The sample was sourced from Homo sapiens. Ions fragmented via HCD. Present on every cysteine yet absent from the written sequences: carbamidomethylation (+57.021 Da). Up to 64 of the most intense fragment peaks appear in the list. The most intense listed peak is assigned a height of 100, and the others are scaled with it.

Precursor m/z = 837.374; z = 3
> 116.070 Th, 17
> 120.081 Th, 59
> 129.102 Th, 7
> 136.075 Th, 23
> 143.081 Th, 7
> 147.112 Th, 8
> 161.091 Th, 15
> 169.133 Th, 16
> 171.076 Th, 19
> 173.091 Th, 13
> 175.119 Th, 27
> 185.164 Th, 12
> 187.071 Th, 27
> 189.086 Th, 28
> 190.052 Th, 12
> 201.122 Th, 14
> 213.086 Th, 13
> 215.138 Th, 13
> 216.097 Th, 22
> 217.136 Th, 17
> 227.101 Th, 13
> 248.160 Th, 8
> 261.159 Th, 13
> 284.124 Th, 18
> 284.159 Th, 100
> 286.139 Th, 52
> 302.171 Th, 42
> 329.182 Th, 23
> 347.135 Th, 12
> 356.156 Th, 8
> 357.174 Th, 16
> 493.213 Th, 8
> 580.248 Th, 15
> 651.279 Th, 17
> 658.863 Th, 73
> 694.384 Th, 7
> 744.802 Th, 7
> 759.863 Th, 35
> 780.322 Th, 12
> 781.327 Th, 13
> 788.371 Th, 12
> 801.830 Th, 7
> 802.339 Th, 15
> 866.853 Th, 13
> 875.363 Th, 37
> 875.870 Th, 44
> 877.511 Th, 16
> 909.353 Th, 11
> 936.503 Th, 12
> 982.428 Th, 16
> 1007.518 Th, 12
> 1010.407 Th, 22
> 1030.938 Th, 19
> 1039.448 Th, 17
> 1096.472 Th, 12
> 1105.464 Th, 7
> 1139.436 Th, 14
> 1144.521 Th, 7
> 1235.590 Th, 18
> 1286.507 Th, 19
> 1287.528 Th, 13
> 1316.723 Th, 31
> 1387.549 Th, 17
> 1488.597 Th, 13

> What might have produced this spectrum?
STLMNTLFNTTFETEEASHHEA
Est. probability: 99%

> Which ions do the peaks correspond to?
{"284.159": "b3-H2O", "120.081": "imm(F)", "875.870": "y15²⁺ M+1", "302.171": "b3", "875.363": "y15²⁺", "189.086": "b2", "216.097": "internal-NT", "1010.407": "y9", "1030.938": "y18-NH3²⁺", "1286.507": "y11", "171.076": "b2-H2O", "651.279": "y6", "1387.549": "y12", "1039.448": "y18²⁺", "982.428": "y17²⁺", "161.091": "a2", "580.248": "y5", "1139.436": "y10", "1488.597": "y13", "215.138": "internal-TL", "866.853": "y15-NH3²⁺", "261.159": "internal-LF", "781.327": "y7 M+1", "780.322": "y7", "1096.472": "y19-NH3²⁺", "347.135": "internal-MNT", "909.353": "y8", "493.213": "y4", "356.156": "y3", "801.830": "y14²⁺", "744.802": "y13²⁺"}

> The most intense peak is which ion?
The signal at m/z 284.159 corresponds to b3-H2O, namely the first 3 residues (STL), charge 1+ after loss of water.